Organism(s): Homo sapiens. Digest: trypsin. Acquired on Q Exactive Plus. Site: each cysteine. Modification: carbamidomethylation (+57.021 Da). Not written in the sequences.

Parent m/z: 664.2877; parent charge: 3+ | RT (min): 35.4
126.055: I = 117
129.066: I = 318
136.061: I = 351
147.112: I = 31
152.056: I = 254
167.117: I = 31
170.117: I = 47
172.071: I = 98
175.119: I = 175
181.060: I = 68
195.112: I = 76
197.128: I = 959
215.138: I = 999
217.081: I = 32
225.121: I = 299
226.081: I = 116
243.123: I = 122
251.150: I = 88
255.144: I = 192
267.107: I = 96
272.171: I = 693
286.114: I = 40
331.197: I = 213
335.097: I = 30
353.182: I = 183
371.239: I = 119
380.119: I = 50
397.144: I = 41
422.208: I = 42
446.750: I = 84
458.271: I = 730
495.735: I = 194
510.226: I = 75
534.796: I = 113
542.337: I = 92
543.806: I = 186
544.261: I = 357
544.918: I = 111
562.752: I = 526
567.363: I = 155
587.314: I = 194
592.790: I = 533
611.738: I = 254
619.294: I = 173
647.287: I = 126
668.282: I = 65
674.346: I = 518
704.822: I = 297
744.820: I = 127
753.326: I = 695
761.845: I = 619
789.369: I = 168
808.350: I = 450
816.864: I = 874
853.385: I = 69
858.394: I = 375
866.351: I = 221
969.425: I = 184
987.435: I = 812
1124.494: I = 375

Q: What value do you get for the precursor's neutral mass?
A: The calculation (m/z − 1.00728) × 3 returns 1989.841 Da.

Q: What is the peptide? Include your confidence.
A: EIQNGNLHES(ph)DSESVPR (almost certain)

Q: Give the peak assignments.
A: y1 (175.119), y2 (272.171), y3 (371.239), y4 (458.271), y5 (587.314), y6 (674.346), y7 (789.369), y10²⁺ (611.738), y11²⁺ (668.282), y2-NH3 (255.144), y8-H3PO4 (858.394), y9-H3PO4 (987.435), y10-H3PO4 (1124.494), y10-H3PO4²⁺ (562.752), y11-H3PO4²⁺ (619.294), y13-H3PO4²⁺ (704.822), y14-H3PO4²⁺ (761.845), y15-NH3²⁺ (866.351), b2-H2O (225.121), b3-H2O (353.182), a2 (215.138), internal NG (172.071), internal VP (197.128), internal SE (217.081), internal LH (251.150), internal HE (267.107), internal NGN (286.114)